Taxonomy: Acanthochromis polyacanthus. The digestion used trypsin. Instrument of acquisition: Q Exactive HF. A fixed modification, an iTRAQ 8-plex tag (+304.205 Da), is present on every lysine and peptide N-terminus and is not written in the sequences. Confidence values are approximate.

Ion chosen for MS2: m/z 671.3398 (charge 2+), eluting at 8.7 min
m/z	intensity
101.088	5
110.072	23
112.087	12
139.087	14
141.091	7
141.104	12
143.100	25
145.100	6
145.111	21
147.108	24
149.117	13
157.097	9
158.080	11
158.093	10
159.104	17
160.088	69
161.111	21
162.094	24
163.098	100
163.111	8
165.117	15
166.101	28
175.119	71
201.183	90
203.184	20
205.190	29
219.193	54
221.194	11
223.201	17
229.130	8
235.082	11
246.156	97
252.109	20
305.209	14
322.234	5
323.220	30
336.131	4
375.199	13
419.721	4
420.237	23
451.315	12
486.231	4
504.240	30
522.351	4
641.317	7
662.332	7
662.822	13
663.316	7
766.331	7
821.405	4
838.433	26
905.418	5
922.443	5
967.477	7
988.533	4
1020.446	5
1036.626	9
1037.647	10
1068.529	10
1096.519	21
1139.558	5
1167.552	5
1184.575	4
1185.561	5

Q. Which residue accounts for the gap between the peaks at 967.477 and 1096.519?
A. The difference is 129.042, which corresponds to glutamate (E), residue mass 129.043.

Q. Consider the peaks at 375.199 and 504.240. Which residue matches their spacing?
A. Observed difference: 129.041. Matching residue: glutamate (E). Residue mass: 129.043.

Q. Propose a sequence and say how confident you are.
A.
  DRFDEEAR, 0.99

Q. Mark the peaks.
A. y1 = 175.119, y2 = 246.156, y3 = 375.199, y4 = 504.240, y6 = 766.331, y7 = 922.443, b1 = 420.237, b4 = 838.433, b4^2 = 419.721, b5 = 967.477, b6 = 1096.519, b7 = 1167.552, y1-NH3 = 158.093, y2-NH3 = 229.130, y4-H2O = 486.231, y7-NH3 = 905.418, b4-NH3 = 821.405, a6 = 1068.529, a7 = 1139.558, prec-H2O^2 = 662.332, prec-NH3^2 = 662.822, imm R-NH3 = 112.087, intact tag = 305.209

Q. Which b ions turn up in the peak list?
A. b1, b4, b5, b6 and b7.

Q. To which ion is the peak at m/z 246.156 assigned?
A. m/z 246.156 represents y2, namely the last 2 residues (AR), charge 1+.